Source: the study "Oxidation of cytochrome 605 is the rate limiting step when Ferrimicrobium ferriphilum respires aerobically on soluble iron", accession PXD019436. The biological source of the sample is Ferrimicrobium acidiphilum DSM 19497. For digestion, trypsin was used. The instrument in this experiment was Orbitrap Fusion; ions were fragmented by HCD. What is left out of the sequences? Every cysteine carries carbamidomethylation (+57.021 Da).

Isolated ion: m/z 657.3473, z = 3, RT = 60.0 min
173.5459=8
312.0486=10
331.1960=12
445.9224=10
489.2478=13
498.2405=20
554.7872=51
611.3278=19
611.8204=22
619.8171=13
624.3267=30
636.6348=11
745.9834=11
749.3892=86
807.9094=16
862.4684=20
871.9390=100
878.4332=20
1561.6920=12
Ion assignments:
- y7, 749.39
- y8 +I, 862.47
- y16²⁺, 871.94
- y17³⁺ +K, 624.33
- b9²⁺, 498.24
- b10²⁺ +L, 554.79
- b11²⁺ +I, 611.33
Proposed peptide: VKEEDGISHLIPSSMLSK
Confidence: possible